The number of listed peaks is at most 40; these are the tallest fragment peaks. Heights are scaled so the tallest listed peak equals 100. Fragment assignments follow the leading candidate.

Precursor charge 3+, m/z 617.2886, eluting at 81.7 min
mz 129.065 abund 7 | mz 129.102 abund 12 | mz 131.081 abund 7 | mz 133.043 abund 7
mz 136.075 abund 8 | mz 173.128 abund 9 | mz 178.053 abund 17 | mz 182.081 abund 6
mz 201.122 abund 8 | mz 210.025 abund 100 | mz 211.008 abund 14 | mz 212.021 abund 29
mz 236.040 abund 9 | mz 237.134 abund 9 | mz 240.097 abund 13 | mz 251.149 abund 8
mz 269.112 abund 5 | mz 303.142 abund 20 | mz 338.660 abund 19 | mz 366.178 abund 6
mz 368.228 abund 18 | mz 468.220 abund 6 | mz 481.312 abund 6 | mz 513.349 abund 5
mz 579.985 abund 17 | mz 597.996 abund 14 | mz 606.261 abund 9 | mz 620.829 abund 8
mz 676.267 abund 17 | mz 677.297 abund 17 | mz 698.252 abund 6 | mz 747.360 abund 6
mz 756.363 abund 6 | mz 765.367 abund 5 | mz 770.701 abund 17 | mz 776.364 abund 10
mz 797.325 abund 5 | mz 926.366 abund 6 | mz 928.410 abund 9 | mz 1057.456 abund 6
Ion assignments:
  368.228 y3
  481.312 y4
  756.363 y6
  928.410 y8
  1057.456 y9
  240.097 b2-NH3
  468.220 b4-H2O
  606.261 b5-NH3
  303.142 b5-H2O++
  677.297 b6-NH3
  338.660 b6-H2O++
  776.364 b7-NH3
  676.267 b12-H2O++
  366.178 internal DIH
  133.043 imm C(cam)
Rank 1: QQTQHAVEGDC(+57.02)DIHVL [0.90]
Elemental formula: C76H120N24O28S | Error: +0.8 ppm | Matched intensity: 33% | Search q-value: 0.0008 | Species: Bos taurus | Neutral mass: 1848.844 Da | Cleavage: one end was not made by the enzyme

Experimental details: Species listed for the study: Homo sapiens and Mus musculus. Digestion: trypsin. Instrument used: Q Exactive.